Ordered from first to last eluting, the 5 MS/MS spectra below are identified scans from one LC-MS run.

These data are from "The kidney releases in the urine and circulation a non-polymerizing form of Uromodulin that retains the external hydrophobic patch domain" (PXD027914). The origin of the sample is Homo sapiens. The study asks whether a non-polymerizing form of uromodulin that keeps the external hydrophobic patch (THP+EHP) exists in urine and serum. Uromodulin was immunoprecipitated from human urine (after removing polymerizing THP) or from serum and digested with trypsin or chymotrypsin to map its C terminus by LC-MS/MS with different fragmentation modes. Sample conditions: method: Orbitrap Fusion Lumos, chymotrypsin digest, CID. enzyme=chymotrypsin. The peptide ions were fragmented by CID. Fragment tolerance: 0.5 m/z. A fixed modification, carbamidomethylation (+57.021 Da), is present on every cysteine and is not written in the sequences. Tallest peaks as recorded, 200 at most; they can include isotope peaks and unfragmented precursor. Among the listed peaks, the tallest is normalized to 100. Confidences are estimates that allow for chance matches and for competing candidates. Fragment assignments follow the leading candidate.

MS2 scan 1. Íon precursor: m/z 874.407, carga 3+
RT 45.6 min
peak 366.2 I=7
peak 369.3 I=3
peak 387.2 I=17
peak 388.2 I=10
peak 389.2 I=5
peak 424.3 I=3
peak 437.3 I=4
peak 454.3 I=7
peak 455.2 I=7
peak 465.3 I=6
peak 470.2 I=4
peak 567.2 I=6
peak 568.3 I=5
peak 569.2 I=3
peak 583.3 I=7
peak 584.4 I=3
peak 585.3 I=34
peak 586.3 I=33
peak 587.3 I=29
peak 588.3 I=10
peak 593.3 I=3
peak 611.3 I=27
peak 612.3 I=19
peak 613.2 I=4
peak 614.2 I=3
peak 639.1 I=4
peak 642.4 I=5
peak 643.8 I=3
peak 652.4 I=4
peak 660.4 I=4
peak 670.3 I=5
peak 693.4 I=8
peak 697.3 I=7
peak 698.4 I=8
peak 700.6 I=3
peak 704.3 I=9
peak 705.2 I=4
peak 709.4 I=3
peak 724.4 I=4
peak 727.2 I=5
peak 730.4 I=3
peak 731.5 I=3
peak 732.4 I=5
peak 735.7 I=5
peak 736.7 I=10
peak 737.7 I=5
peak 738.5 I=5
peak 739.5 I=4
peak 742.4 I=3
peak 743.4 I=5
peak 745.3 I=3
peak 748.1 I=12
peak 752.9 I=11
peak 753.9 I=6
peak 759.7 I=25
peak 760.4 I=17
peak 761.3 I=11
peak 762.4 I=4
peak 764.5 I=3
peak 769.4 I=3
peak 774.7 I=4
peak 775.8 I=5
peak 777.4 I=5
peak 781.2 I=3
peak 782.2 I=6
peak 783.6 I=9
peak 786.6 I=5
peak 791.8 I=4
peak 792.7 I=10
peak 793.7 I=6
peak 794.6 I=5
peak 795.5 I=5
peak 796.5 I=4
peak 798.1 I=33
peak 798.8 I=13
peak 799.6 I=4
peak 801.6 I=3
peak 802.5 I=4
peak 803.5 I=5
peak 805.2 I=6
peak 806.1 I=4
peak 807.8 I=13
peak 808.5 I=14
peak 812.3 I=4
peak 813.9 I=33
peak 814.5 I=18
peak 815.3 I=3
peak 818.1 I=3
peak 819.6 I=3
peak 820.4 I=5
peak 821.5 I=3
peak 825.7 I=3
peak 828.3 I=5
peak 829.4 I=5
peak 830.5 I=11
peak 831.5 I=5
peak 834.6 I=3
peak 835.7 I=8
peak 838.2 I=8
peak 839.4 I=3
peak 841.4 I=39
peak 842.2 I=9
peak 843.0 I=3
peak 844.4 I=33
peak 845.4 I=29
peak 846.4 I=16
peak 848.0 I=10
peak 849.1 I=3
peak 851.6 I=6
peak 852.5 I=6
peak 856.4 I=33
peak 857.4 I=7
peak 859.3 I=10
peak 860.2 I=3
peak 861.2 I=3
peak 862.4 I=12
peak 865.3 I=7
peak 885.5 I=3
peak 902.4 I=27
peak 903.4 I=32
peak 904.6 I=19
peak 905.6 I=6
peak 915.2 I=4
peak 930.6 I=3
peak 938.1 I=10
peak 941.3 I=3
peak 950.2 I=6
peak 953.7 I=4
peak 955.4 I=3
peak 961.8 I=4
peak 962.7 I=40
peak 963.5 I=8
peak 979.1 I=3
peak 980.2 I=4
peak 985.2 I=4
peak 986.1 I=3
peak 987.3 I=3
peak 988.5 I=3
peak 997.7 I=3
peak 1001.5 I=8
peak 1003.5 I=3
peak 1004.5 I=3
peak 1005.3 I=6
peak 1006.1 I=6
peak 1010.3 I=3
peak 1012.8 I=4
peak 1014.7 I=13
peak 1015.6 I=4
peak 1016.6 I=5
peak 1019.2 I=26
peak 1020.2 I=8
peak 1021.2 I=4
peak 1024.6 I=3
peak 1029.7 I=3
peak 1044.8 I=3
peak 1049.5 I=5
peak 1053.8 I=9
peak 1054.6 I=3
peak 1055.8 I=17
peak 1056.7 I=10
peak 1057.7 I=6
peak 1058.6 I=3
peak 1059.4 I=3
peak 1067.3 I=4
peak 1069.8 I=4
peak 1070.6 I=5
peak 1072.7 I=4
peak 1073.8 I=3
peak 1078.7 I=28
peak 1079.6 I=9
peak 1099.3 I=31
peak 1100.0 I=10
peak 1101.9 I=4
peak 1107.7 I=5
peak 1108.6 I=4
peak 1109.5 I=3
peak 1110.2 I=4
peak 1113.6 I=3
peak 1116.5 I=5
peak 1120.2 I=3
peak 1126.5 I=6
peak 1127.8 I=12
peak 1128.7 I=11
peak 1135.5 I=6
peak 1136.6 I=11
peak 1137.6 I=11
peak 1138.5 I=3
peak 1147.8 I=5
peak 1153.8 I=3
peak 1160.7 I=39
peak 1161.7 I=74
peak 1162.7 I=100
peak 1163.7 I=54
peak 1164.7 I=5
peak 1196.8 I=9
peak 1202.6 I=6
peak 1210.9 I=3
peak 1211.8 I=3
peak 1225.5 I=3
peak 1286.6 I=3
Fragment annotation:
b3	366.2
y3	424.3
b4	465.3
b5	593.3
y5	697.3
b6-H2O	704.3
b6-H2O 13C	705.2
y13(2+)	748.1
y20(3+)	798.1
y6	812.3
b21(3+)	813.9
y21(3+)	841.4
b17(2+)	962.7
y17(2+)	1014.7
b18(2+)	1019.2
y18(2+)	1078.7
b19(2+)	1099.3
b9	1126.5
y20(2+)	1196.8
y11	1225.5
Match: VEHVKEECDRLGPGMADICKNY isolated at M+1
ID confidence: 98%

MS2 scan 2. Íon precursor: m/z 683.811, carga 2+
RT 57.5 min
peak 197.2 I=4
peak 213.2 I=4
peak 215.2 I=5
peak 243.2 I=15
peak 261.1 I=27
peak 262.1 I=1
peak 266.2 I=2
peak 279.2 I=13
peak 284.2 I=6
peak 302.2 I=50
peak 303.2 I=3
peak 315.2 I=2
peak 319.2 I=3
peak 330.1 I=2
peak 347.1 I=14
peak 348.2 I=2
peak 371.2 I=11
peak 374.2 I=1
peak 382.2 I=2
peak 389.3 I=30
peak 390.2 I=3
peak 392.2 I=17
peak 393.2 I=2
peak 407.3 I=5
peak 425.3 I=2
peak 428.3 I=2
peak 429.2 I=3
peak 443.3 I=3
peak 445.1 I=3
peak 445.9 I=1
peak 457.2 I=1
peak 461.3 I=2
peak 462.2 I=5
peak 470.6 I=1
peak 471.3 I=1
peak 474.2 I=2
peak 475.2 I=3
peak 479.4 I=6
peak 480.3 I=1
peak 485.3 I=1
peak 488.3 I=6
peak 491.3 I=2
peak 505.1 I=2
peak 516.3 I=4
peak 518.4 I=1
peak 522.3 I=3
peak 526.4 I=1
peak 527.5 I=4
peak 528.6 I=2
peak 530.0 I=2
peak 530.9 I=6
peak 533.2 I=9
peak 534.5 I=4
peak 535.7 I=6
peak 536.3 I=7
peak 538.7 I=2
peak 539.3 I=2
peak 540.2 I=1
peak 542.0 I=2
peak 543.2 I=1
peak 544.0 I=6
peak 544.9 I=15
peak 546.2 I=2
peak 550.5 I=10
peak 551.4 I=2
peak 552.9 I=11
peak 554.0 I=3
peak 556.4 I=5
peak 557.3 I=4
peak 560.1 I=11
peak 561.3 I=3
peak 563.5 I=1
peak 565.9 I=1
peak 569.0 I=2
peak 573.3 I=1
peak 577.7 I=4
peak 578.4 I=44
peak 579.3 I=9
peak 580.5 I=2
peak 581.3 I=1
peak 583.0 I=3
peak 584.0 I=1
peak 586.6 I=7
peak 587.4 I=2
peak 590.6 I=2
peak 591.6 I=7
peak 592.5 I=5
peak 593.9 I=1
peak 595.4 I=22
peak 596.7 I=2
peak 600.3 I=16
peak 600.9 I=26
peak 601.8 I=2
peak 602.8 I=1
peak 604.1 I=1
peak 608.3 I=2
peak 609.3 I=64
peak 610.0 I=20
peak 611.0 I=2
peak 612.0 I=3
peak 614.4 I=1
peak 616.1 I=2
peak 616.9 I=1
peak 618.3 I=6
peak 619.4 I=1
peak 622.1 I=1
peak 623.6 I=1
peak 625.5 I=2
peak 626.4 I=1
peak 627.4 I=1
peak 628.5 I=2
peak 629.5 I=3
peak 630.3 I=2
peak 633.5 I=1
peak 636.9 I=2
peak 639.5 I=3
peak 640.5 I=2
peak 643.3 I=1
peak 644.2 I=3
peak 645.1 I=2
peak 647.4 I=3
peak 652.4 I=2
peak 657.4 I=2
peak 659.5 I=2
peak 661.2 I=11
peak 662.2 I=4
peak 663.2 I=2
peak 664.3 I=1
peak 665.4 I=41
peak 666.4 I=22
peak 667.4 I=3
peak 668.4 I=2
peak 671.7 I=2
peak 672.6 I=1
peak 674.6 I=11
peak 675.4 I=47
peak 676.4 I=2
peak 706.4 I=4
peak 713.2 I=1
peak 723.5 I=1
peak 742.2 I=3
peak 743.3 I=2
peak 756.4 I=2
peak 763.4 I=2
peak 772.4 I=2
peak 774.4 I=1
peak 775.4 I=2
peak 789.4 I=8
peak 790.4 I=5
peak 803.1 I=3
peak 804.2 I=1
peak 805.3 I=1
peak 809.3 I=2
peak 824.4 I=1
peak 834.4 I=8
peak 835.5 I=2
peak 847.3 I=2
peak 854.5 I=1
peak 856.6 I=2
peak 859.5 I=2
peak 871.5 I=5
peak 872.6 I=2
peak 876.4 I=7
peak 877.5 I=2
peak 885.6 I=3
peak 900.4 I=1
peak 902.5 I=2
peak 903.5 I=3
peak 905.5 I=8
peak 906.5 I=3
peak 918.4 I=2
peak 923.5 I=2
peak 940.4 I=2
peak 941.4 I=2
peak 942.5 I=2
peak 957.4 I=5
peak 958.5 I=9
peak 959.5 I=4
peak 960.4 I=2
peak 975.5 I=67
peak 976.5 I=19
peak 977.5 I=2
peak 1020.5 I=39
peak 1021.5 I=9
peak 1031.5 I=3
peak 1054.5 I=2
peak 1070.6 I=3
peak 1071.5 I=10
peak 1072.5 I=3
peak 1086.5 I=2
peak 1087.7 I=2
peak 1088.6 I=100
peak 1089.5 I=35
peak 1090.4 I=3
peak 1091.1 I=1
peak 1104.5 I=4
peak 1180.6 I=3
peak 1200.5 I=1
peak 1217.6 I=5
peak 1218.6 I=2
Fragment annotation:
y2-H2O	261.1
y2	279.2
a2	319.2
b2	347.1
y3	392.2
y3 13C	393.2
b3	462.2
b4	533.2
b9(2+)	544.9
y5	578.4
y5 13C	579.3
b10(2+)	609.3
b5	661.2
b5 13C	662.2
p-H2O(2+)	674.6
y6	706.4
b6	789.4
b6 13C	790.4
y7	834.4
y7 13C	835.5
b7	876.4
b7 13C	877.5
y8	905.5
y8 13C	906.5
b8-H2O	957.4
b8-NH3	958.5
b8-NH3 13C	959.5
b8	975.5
b8 13C	976.5
y9	1020.5
y9 13C	1021.5
b9-H2O	1070.6
b9-NH3	1071.5
b9-NH3 13C	1072.5
b9	1088.6
b9 13C	1089.5
y10	1180.6
b10	1217.6
b10 13C	1218.6
Match: WCDAKQSVIEM
ID confidence: 99%

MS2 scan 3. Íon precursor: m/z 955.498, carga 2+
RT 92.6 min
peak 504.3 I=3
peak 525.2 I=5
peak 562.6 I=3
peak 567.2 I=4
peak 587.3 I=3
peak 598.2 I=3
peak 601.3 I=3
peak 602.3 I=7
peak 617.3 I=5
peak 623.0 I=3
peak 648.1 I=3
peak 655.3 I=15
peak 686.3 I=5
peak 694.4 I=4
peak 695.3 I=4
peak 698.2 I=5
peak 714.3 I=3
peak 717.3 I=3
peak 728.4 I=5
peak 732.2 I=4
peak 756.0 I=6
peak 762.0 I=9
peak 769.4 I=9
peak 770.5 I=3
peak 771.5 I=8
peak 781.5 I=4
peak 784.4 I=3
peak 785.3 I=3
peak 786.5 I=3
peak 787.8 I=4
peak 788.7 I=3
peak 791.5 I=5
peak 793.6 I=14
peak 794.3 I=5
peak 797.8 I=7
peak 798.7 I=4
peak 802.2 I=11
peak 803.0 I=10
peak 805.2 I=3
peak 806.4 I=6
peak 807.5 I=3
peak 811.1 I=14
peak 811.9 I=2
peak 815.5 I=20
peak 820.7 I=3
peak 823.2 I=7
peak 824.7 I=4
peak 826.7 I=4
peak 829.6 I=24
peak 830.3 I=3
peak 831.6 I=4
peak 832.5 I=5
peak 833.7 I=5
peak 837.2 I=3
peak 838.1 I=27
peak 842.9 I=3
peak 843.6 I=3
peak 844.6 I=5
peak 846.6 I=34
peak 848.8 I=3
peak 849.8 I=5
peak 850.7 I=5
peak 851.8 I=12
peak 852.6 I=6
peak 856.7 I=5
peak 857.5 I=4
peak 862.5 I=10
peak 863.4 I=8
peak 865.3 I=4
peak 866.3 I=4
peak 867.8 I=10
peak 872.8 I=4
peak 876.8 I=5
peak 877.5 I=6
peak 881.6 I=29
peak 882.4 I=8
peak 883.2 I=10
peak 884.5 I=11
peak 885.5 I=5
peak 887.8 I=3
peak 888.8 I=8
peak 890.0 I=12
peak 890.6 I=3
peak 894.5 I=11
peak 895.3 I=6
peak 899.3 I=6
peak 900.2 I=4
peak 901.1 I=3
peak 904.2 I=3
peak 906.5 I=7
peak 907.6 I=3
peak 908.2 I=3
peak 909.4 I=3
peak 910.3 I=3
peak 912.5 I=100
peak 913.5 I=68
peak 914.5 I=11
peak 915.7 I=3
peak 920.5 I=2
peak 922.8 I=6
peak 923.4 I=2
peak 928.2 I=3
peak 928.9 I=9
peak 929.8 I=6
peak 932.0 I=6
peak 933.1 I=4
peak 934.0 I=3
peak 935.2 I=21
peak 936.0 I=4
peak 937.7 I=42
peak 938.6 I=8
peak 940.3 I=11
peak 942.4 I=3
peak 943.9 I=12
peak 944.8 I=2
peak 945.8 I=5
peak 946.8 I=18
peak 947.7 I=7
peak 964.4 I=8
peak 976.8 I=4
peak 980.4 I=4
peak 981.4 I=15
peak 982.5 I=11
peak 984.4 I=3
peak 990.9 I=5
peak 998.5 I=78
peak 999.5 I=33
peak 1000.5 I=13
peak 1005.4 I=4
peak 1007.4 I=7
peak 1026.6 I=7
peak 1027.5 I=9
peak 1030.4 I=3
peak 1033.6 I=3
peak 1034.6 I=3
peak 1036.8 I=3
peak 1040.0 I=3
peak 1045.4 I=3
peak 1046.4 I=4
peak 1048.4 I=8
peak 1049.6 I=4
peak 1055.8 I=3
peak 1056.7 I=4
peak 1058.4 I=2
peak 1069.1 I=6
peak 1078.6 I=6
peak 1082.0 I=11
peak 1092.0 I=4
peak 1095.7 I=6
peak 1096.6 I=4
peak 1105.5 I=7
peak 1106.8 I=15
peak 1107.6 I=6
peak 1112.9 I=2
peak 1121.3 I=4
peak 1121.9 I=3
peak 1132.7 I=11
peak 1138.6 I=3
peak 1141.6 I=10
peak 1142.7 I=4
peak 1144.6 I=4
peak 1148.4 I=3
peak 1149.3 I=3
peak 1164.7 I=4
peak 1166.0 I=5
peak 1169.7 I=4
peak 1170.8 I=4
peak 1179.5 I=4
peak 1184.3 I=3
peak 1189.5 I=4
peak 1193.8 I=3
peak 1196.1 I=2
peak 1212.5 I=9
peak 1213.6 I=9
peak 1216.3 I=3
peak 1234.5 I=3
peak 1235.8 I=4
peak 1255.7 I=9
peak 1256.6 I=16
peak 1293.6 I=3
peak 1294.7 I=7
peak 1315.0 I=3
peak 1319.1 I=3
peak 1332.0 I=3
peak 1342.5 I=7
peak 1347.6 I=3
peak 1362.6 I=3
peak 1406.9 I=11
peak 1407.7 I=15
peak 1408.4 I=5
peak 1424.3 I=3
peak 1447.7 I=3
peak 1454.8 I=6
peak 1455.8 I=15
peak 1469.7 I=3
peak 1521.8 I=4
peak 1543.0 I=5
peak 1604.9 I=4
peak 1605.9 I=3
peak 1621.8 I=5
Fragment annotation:
y5	504.3
y6	617.3
b6	655.3
b7	769.4
b7 13C	770.5
b15(2+)	811.1
y8	815.5
b16(2+)	846.6
b8	884.5
b8 13C	885.5
b17(2+)	890.0
y9-H2O	894.5
y9	912.5
y9 13C	913.5
p-H2O(2+)	946.8
b9-NH3	981.4
b9-NH3 13C	982.5
b9	998.5
b9 13C	999.5
y10	1026.6
y11	1141.6
y11 13C	1142.7
y12	1255.7
b12	1293.6
b13	1406.9
y14	1469.7
b14	1521.8
Match: VNVKDVNDNPPTLDVASL
ID confidence: 99%

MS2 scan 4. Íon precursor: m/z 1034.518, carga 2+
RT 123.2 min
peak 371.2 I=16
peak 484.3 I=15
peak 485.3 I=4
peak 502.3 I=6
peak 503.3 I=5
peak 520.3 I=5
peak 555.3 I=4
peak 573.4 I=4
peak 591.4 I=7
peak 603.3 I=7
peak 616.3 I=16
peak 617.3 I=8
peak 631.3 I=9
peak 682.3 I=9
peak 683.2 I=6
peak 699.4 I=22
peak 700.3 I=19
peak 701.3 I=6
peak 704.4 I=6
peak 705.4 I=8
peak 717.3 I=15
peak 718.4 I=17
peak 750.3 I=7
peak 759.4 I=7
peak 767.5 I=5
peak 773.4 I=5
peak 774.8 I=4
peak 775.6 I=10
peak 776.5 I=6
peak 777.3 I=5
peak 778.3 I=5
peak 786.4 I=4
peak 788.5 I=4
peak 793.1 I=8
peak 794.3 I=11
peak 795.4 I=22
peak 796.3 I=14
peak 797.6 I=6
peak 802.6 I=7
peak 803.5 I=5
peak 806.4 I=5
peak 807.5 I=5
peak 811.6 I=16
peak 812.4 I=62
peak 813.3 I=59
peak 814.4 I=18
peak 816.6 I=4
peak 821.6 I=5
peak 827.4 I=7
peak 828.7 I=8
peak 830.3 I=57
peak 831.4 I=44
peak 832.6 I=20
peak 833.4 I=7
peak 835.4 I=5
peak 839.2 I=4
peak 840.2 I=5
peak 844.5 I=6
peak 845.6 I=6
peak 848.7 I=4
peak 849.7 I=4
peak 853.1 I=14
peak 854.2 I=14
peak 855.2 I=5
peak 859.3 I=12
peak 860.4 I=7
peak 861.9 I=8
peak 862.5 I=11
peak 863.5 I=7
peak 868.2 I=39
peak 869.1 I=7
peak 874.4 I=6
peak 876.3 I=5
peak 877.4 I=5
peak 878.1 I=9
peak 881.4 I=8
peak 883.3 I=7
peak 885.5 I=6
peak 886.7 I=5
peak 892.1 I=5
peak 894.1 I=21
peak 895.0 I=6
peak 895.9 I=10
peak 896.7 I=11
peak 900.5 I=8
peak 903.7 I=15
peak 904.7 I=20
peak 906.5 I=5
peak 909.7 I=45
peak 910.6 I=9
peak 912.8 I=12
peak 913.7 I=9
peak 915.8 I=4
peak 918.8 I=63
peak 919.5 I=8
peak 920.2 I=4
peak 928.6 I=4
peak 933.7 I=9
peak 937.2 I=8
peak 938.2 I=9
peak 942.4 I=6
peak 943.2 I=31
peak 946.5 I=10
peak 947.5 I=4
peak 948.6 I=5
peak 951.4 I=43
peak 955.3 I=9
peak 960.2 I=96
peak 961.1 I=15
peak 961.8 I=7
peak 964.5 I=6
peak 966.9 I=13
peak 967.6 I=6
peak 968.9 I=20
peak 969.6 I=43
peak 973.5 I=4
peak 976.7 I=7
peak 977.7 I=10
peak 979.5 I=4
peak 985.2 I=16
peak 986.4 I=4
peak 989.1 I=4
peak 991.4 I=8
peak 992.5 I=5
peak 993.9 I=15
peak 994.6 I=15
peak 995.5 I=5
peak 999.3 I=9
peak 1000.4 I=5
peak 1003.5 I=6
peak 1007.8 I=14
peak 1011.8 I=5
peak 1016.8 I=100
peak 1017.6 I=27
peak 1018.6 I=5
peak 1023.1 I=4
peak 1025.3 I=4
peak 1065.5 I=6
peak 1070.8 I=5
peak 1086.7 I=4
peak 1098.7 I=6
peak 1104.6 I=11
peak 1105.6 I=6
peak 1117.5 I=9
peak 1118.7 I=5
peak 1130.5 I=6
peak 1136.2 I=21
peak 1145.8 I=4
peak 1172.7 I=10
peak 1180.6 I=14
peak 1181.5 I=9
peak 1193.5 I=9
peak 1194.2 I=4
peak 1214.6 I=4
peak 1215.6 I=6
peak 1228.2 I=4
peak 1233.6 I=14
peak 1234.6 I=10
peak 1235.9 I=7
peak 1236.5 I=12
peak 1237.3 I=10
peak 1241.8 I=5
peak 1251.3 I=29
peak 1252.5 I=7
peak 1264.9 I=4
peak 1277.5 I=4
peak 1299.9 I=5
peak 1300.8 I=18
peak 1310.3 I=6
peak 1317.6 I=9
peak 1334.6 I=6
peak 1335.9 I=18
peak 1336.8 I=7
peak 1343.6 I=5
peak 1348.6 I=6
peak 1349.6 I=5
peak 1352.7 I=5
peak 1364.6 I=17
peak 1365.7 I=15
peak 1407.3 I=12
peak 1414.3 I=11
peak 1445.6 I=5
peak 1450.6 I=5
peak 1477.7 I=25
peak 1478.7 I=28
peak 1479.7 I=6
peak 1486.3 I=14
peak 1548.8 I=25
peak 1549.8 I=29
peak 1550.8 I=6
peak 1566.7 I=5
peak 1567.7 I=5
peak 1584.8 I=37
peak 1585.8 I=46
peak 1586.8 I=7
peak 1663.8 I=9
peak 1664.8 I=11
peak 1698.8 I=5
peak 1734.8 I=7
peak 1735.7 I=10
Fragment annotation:
b3	371.2
b4	484.3
b4 13C	485.3
y5-H2O	502.3
y5	520.3
y6	591.4
y7	704.4
y8	835.4
b16(2+)	868.2
b17(2+)	918.8
y9	964.5
b9-H2O	973.5
b9	991.4
b9 13C	992.5
b10	1104.6
b10 13C	1105.6
y11	1214.6
b11-H2O	1215.6
b11	1233.6
b11 13C	1234.6
y12	1343.6
b12	1364.6
b12 13C	1365.7
b13	1477.7
b13 13C	1478.7
b14	1548.8
b14 13C	1549.8
y15-H2O	1566.7
y15	1584.8
b15	1663.8
b15 13C	1664.8
b16	1734.8
Match: LQELPGSEHIEMLAN(deam)ATTL
ID confidence: 90%

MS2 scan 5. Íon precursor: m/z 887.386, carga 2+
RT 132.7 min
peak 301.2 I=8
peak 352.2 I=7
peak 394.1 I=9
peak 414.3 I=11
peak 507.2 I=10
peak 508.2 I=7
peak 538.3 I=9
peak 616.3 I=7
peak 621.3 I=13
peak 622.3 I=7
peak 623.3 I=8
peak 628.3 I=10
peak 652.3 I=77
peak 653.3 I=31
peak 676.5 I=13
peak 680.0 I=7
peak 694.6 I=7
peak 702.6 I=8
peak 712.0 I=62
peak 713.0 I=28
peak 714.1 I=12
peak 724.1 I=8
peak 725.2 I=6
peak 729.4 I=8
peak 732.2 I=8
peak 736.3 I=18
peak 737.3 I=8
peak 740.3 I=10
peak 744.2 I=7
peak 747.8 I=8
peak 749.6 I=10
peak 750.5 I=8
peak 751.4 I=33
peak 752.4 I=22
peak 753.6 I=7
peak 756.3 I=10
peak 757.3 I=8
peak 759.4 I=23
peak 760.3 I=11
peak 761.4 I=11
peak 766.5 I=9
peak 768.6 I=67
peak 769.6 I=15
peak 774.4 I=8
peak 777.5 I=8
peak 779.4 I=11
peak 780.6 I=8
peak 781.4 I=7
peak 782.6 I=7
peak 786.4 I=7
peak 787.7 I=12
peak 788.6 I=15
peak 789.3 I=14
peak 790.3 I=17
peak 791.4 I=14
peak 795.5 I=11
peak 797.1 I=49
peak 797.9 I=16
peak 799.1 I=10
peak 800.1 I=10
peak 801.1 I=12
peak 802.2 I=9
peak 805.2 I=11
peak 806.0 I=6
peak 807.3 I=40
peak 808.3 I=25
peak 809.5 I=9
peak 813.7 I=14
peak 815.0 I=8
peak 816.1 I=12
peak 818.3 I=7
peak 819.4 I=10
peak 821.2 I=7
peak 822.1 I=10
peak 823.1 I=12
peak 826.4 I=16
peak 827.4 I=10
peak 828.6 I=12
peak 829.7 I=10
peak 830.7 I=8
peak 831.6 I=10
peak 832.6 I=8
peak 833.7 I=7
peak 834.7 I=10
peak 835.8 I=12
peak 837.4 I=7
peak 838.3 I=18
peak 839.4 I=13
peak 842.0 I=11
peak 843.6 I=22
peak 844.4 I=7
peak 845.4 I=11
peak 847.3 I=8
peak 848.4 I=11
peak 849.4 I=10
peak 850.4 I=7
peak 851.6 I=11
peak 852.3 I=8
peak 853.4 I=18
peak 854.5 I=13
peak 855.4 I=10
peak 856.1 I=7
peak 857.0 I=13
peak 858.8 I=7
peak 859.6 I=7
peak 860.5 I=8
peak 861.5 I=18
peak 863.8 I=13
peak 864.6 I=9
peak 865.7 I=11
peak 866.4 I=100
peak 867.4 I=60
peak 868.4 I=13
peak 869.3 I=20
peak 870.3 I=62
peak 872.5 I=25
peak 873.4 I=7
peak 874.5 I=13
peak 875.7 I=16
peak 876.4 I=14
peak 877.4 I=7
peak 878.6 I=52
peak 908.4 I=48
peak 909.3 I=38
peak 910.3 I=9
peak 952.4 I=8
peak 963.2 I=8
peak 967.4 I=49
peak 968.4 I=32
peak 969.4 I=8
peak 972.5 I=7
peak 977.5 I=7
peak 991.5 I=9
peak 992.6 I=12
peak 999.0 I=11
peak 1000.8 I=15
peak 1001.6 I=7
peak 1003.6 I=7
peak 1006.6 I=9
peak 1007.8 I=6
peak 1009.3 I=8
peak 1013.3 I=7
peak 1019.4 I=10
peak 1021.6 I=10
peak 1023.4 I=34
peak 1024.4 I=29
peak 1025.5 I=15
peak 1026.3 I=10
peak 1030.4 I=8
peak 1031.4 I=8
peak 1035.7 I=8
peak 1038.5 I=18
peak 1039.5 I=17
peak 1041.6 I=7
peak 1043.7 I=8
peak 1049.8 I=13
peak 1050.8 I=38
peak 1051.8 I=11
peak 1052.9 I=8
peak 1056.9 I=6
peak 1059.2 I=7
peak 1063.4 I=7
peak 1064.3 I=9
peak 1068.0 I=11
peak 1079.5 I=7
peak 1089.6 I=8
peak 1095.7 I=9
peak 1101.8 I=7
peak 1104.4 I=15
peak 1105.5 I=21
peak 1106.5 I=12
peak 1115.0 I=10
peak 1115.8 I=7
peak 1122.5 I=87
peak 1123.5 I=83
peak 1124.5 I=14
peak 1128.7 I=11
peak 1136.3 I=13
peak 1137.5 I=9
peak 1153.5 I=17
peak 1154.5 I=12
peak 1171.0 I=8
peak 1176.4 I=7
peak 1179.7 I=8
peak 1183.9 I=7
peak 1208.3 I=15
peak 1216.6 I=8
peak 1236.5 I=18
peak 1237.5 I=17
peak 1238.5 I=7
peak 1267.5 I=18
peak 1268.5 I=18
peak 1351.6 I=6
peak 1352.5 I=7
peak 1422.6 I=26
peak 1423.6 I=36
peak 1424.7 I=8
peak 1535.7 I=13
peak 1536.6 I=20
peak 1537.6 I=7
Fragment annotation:
y3	352.2
b3	394.1
b4	507.2
y5	538.3
b5	621.3
y6	652.3
y6 13C	653.3
b6	736.3
b6 13C	737.3
y7	751.4
b7-H2O	789.3
b7-NH3	790.3
b7	807.3
b7 13C	808.3
y8-H2O	848.4
y8	866.4
y8 13C	867.4
p-H2O(2+)	878.6
b8	908.4
y9	967.4
y9 13C	968.4
b9	1023.4
y10	1038.5
b10-H2O	1104.4
b10	1122.5
y11	1153.5
y11 13C	1154.5
b11	1236.5
b11 13C	1237.5
y12	1267.5
y12 13C	1268.5
b12	1351.6
b12 13C	1352.5
b13	1422.6
b14	1535.7
Match: MDFINDATDVNDALGY
ID confidence: 99%